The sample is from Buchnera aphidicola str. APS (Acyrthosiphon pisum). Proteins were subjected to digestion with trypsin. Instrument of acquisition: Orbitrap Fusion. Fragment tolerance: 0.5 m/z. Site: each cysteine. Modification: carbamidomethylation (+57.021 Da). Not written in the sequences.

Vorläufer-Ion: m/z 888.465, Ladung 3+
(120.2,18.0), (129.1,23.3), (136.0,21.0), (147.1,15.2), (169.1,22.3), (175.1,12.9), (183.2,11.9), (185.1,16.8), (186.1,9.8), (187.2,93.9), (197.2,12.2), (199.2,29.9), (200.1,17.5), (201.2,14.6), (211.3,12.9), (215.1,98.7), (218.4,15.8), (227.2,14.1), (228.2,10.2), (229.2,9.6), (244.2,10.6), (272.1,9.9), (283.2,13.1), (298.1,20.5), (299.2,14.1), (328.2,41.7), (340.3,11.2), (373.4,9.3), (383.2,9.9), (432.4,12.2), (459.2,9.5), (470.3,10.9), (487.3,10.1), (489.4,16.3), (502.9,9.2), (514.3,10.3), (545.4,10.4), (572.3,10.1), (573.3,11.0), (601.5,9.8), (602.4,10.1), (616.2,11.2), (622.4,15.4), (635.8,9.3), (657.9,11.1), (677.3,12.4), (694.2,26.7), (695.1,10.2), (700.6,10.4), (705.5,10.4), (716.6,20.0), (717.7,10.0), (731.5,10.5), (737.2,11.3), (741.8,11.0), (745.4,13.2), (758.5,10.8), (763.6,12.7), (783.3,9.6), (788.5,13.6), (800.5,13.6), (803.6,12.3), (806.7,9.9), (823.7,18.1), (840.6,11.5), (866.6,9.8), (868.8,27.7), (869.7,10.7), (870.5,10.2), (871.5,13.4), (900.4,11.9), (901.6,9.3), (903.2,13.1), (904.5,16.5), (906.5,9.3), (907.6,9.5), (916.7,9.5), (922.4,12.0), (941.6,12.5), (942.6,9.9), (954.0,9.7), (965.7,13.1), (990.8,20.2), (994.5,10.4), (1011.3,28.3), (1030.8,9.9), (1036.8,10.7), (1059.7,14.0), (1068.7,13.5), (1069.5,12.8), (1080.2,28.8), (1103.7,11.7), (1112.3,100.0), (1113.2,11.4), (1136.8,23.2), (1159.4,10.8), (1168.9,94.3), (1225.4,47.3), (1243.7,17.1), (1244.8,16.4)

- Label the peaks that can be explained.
  129.1	y1-H2O
147.1	y1
187.2	a2
215.1	b2
328.2	b3
432.4	y4
489.4	y5
602.4	y6
716.6	y7 or y13²⁺
745.4	b14²⁺
840.6	y15²⁺
954.0	y18²⁺
1011.3	y19²⁺
1059.7	y10 or y20-H2O²⁺
1068.7	y20²⁺
1112.3	y21²⁺
1168.9	y22²⁺
1225.4	y23²⁺

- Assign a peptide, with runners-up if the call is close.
  TLIISDNGIGM(ox)TKEDTIENLGTIAK, probability 99%

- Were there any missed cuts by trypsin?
  Yes; the enzyme missed 1, after K13.

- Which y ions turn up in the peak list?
  y1, y4, y5, y6, y15, y18, y19, y20, y21, y22 and y23.